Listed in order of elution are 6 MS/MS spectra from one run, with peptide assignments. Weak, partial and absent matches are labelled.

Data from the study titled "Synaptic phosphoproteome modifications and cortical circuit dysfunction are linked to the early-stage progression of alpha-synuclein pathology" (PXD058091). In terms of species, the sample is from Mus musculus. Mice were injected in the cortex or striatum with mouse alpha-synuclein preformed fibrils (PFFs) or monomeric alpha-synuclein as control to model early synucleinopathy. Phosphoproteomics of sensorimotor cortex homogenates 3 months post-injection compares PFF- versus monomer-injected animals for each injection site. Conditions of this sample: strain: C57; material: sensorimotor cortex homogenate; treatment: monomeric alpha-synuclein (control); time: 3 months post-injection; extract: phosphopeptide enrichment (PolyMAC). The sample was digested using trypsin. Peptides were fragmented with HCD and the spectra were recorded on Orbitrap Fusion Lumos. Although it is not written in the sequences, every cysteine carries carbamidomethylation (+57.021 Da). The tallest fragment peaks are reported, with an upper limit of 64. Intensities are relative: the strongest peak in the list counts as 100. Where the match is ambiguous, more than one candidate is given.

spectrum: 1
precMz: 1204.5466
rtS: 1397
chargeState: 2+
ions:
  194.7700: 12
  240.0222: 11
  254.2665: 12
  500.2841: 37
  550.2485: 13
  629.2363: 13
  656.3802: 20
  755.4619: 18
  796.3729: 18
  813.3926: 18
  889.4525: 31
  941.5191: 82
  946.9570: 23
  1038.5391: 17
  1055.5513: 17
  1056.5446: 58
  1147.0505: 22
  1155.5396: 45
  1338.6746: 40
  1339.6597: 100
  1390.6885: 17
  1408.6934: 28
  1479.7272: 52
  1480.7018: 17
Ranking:
  AS[Phospho]SATDGQLASPGEN[Deamidated]GEVRPGQAK	moderate
  ASSATDGQLAS[Phospho]PGENGEVRPGQAK via the M+1 peak	very low
Measured neutral mass: 2407.079 Da
Fragment annotation for the first candidate:
- 500.2841: y5
- 656.3802: y6 +R
- 755.4619: y7 +V
- 941.5191: y9 +GE
- 1056.5446: y10 +N[Deamidated]
- 1339.6597: y13 +PGE
- 1038.5391: y10-H2O
- 1408.6934: y14-H2O
- 1479.7272: y15-H2O
- 1480.7018: y15-NH3
- 889.4525: y18-H2O^2
- 946.9570: y19-H2O^2

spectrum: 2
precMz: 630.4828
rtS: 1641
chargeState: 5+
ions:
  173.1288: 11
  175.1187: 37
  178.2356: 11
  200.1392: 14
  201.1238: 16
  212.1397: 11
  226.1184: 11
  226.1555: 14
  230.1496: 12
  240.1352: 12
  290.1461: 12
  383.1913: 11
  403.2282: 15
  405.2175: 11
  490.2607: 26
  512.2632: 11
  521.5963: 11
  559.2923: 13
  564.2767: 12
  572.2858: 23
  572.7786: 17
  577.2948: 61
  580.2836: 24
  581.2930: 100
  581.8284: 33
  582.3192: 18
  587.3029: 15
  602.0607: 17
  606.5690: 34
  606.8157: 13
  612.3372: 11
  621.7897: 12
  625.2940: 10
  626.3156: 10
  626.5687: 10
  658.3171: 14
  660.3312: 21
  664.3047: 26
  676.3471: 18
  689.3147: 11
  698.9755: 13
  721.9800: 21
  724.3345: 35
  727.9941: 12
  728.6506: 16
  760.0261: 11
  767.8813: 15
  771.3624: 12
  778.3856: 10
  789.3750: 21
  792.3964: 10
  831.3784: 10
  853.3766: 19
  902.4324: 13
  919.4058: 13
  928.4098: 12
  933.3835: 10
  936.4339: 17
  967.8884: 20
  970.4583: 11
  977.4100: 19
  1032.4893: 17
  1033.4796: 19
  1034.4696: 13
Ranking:
  KTPEGRAS[Phospho]PALGSGHHDGSGDSLEM[Oxidation]SSLDR via the M+1 peak	moderate
  KT[Phospho]PEGRASPALGSGHHDGSGDSLEM[Oxidation]SSLDR via the M+1 peak	very low
Same sequence; the site is what is uncertain.
Measured neutral mass: 3147.378 Da (M+1 peak)
Fragment annotation for the first candidate:
- 175.1187: y1 +R
- 290.1461: y2 +D
- 403.2282: y3 +L
- 490.2607: y4 +S
- 577.2948: y5 +S
- 724.3345: y6 +M[Oxidation]
- 853.3766: y7 +E
- 230.1496: b2 +KT
- 698.9755: b21^3
- 727.9941: b22^3 +S
- 559.2923: y5-H2O
- 660.3312: y6-CH4SO
- 789.3750: y7-CH4SO
- 212.1397: b2-H2O
- 405.2175: b8-H3PO4^2
- 658.3171: b13-NH3^2

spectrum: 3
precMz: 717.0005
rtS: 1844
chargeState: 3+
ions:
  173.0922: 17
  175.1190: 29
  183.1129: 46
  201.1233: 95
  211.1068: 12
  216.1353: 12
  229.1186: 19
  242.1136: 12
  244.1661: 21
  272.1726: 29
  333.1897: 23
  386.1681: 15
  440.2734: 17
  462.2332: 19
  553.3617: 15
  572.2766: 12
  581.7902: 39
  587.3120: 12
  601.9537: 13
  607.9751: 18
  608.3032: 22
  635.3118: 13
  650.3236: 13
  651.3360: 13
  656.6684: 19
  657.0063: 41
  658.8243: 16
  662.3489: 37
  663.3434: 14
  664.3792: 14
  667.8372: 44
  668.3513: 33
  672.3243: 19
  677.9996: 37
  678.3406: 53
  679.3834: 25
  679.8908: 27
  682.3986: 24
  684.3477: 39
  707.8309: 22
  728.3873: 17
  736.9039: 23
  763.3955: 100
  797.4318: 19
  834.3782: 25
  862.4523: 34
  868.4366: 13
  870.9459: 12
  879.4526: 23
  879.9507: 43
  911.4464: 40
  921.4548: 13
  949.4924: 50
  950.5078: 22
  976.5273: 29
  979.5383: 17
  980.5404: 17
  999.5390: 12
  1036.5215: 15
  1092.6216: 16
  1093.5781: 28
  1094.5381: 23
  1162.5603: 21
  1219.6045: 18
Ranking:
  EVSM[Oxidation]DDHKLS[Phospho]LDELHRK via the M+1 peak	very high
Mods: oxidation on M4 and phosphorylation on S10
Theoretical neutral mass: 2146.9718 Da
Bonds covered: 6 of 16
Measured neutral mass: 2147.980 Da (M+1 peak)
Order not shown by the fragments: E1-V2, S3-D6, H7-L11, H15-K17
Fragment annotation:
- 440.2734: y3 +HRK
- 553.3617: y4 +L
- 682.3986: y5 +E
- 797.4318: y6 +D
- 728.3873: y11^2
- 229.1186: b2 +EV
- 664.3792: y5-H2O
- 333.1897: y5-NH3^2
- 979.5383: y8-H3PO4
- 1092.6216: y9-H3PO4
- 651.3360: y10-NH3^2
- 679.3834: y11-H3PO4^2
- 736.9039: y12-H3PO4^2
- 911.4464: y15-H3PO4^2
- 211.1068: b2-H2O
- 201.1233: a2
- 679.8908: y11-H3PO4^2 13C
- 980.5404: y8-H3PO4 13C

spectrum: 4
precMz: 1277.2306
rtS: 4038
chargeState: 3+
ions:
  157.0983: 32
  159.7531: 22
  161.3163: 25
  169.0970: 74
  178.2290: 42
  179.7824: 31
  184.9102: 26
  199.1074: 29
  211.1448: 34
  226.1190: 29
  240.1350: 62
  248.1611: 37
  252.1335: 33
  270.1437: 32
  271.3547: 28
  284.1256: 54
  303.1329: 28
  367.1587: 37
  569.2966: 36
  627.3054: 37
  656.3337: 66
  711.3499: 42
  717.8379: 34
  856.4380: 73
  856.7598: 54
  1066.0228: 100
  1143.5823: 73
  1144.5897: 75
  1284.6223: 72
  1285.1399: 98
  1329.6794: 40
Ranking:
  S[Phospho]PVQEASSATDTDTNSQEDPADTASVSSLSLSTGYTK via the M+2 peak	very low
  SPVQEAS[Phospho]SATDTDTNSQEDPADTASVSSLSLSTGYTK via the M+2 peak	very low
  SPVQEASS[Phospho]ATDTDTNSQEDPADTASVSSLSLSTGYTK via the M+2 peak	very low
Same sequence; the site is what is uncertain.
Measured neutral mass: 3828.670 Da (M+2 peak)
Fragment annotation for the first candidate:
- 248.1611: y2 +TK
- 569.2966: y5 +TGY
- 656.3337: y6 +S
- 856.4380: y8 +SL
- 1143.5823: y11 +SSL
- 1329.6794: y13 +SV
- 284.1256: internal DPA
- 1144.5897: y11 13C

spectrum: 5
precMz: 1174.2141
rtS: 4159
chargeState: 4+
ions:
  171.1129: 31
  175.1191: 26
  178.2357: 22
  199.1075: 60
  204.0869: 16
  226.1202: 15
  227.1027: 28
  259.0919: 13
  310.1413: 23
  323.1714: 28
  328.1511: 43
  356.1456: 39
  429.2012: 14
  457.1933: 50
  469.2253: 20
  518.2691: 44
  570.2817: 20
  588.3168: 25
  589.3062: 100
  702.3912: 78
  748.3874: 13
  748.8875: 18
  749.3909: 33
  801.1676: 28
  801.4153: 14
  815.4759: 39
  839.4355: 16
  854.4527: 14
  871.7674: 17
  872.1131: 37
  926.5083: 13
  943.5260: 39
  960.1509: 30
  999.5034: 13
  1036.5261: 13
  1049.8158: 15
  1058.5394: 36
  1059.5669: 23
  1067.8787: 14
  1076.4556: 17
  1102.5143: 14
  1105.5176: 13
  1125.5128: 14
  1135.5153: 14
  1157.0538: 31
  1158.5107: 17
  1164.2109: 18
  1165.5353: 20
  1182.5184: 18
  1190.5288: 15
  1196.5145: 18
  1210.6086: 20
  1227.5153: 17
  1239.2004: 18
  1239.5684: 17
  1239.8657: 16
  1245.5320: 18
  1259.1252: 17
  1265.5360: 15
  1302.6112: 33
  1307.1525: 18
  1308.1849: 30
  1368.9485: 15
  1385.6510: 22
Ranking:
  TPEELEDDS[Phospho]DFEQEDYDVRS[Phospho]RTS[Phospho]VQT[Phospho]EDDQLIAGQSAR	very low
  TPEELEDDS[Phospho]DFEQEDY[Phospho]DVRSRTS[Phospho]VQT[Phospho]EDDQLIAGQSAR	very low
  TPEELEDDS[Phospho]DFEQEDYDVRSRT[Phospho]S[Phospho]VQT[Phospho]EDDQLIAGQSAR	very low
  TPEELEDDS[Phospho]DFEQEDY[Phospho]DVRS[Phospho]RTSVQT[Phospho]EDDQLIAGQSAR	very low
Same sequence; the site is what is uncertain.
Measured neutral mass: 4692.827 Da
Fragment annotation for the first candidate:
- 175.1191: y1 +R
- 518.2691: y5
- 589.3062: y6 +A
- 702.3912: y7 +I
- 815.4759: y8 +L
- 943.5260: y9 +Q
- 199.1075: b2 +TP
- 328.1511: b3 +E
- 457.1933: b4 +E
- 570.2817: b5 +L
- 926.5083: y9-NH3
- 310.1413: b3-H2O
- 171.1129: a2
- 429.2012: a4
- 227.1027: internal PE
- 259.0919: internal EE
- 356.1456: internal PEE

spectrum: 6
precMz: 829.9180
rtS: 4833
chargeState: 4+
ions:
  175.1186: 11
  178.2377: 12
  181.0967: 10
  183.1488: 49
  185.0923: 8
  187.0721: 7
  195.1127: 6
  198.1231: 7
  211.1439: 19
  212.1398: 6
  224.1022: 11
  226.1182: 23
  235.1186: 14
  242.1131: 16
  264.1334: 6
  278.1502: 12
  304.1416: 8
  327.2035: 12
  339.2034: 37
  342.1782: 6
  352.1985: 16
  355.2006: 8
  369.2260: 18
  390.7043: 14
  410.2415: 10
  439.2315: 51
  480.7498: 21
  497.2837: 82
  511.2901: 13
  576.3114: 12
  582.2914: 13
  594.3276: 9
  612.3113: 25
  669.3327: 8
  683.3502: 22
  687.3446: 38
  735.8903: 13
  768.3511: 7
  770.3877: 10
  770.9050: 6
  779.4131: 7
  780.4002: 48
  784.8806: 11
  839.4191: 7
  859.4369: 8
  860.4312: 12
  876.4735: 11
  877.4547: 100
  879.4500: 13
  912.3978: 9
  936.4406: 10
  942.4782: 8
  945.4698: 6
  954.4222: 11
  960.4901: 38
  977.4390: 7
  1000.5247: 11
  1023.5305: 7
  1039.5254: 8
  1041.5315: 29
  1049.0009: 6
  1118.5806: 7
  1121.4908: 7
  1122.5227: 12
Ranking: none found
Measured neutral mass: 3315.643 Da